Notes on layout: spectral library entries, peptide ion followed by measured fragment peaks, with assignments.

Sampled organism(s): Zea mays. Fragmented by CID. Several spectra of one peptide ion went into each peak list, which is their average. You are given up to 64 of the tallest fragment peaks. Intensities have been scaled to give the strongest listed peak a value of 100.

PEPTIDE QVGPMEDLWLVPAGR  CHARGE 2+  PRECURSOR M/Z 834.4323
400.223 (100)(y4)  825.917 (52)(p-H2O++ isotope)  825.415 (46)(p-H2O++)
499.291 (32)(y5)  612.373 (31)(y6)  798.451 (31)(y7)
740.281 (30)(b7-NH3)  853.364 (28)(b8-NH3)  721.360 (18)(y13++ isotope)
1039.443 (17)(b9-NH3)  720.858 (17)(y13++)  1026.558 (15)(y9)
625.255 (13)(b6-NH3)  911.534 (12)(y8)  420.217 (11)
496.214 (10)(b5-NH3)  1268.621 (10)(b11)  530.182 (9)
1440.712 (8)(y13)  692.347 (8)(y12++)  1152.525 (8)(b10-NH3)
1155.599 (7)(y10)  365.174 (7)(b4-NH3)  643.268 (6)
829.345 (5)  473.161 (5)(internal PMED)
Match confidence: 0.99

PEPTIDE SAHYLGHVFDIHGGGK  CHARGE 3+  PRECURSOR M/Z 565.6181
830.404 (100)(y8)  512.921 (48)(y14+++)  683.338 (45)(y7)
700.352 (44)(y13++)  455.228 (43)(y5)  766.356 (41)(b7)
929.471 (32)(y9)  568.312 (25)(y6)  629.295 (24)(b6)
296.129 (22)(b3)  738.352 (21)(a7)  769.378 (21)(y14++ isotope)
768.875 (20)(y14++)  369.683 (20)  832.397 (19)
318.173 (18)(y4)  572.272 (18)(b5)  608.279 (18)
694.286 (16)  618.819 (16)(y12++)  562.279 (15)(y11++)
559.940 (15)(p-NH3+++)  533.766 (15)(y10++)  384.181 (14)
433.716 (13)  459.189 (12)(b4)  433.215 (11)(b8++)
580.289 (9)  702.303 (9)  812.401 (8)(y8-H2O)
1127.504 (8)(b10)  485.226 (8)  419.215 (8)
548.271 (8)  865.419 (7)(b8)  641.337 (6)
969.455 (6)  911.448 (3)(y9-H2O)
Match confidence: 0.99